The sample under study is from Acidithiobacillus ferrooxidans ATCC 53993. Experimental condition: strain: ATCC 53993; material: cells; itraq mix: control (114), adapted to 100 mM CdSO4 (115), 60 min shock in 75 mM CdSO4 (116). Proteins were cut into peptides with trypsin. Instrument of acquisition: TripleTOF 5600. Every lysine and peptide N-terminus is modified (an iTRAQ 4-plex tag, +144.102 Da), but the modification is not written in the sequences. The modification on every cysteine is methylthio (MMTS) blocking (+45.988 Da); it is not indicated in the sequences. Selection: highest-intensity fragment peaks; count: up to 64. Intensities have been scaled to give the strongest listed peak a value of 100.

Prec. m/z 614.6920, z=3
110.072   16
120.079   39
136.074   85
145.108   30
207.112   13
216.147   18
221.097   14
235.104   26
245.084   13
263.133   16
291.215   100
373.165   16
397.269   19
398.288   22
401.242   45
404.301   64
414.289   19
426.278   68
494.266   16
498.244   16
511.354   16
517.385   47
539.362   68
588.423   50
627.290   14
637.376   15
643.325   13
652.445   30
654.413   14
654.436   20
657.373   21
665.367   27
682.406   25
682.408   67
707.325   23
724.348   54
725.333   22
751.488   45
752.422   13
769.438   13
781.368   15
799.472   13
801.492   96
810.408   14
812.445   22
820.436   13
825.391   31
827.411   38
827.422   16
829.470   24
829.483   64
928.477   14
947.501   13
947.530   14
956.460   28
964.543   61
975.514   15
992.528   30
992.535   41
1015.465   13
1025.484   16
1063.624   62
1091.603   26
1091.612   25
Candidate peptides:
1. LRPGNFYVYALLK [99%]
Elemental formula: C84[13C]6H140N20[15N]2O19
Monoisotopic mass: 1841.0807 Da
Matched intensity: 45%
Cleavages seen: 10 of 12
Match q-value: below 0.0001
Explained peaks: immonium F (120.079) | immonium Y (136.074) | y1 (291.215) | b2-NH3 (397.269) | y2 (404.301) | b2 (414.289) | b3 (511.354) | y3 (517.385) | y4 (588.423) | b5 (682.408) | y5 (751.488) | a6 (801.492) | b6-NH3 (812.445) | b6 (829.483) | b7-NH3 (975.514) | b7 (992.535) | a8 (1063.624) | b8 (1091.612)